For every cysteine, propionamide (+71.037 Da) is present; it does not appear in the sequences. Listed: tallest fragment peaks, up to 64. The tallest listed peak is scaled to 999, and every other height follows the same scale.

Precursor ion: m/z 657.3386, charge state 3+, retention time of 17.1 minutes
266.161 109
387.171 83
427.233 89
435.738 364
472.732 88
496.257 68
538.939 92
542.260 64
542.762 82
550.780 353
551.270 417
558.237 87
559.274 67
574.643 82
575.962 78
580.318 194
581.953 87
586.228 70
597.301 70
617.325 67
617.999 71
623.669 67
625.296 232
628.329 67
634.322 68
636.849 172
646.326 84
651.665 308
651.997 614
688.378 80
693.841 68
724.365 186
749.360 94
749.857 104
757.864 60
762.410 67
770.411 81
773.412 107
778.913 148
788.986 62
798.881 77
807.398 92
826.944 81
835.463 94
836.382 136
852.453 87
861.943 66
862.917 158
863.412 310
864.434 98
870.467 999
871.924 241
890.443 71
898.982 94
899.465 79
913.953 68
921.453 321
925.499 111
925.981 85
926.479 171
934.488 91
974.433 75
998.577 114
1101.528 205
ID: CGS(-h2o)LGNIHHKPGGGQVEVK (0.40)
Matched peaks:
266.161 109 n/a
387.171 83 n/a
427.233 89 n/a
435.738 364 y9²⁺
472.732 88 n/a
496.257 68 n/a
538.939 92 n/a
542.260 64 b10-NH3²⁺
542.762 82 b10-NH3²⁺ M+1
550.780 353 b10²⁺
551.270 417 n/a
558.237 87 n/a
559.274 67 n/a
574.643 82 n/a
575.962 78 n/a
580.318 194 y17³⁺
581.953 87 n/a
586.228 70 n/a
597.301 70 n/a
617.325 67 n/a
617.999 71 n/a
623.669 67 n/a
625.296 232 n/a
628.329 67 y12-NH3²⁺
634.322 68 n/a
636.849 172 y12²⁺
646.326 84 n/a
651.665 308 prec-NH3³⁺
651.997 614 prec-NH3³⁺ M+1
688.378 80 n/a
693.841 68 n/a
724.365 186 n/a
749.360 94 n/a
749.857 104 n/a
757.864 60 n/a
762.410 67 n/a
770.411 81 y15-NH3²⁺
773.412 107 y8
778.913 148 y15²⁺
788.986 62 n/a
798.881 77 n/a
807.398 92 n/a
826.944 81 y16-NH3²⁺
835.463 94 y16²⁺
836.382 136 n/a
852.453 87 y9-H2O
861.943 66 n/a
862.917 158 b17²⁺
863.412 310 b17²⁺ M+1
864.434 98 n/a
870.467 999 y9
871.924 241 n/a
890.443 71 n/a
898.982 94 n/a
899.465 79 n/a
913.953 68 n/a
921.453 321 n/a
925.499 111 n/a
925.981 85 n/a
926.479 171 n/a
934.488 91 n/a
974.433 75 n/a
998.577 114 y10
1101.528 205 n/a

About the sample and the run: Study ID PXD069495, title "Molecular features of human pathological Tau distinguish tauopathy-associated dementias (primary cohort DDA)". Sample organism: Homo sapiens. Recorded for this sample: material: cerebral cortex; clinical group: chronic traumatic encephalopathy; extract: sarkosyl-insoluble fraction. Digestion: trypsin. Instrument of acquisition: timsTOF Pro.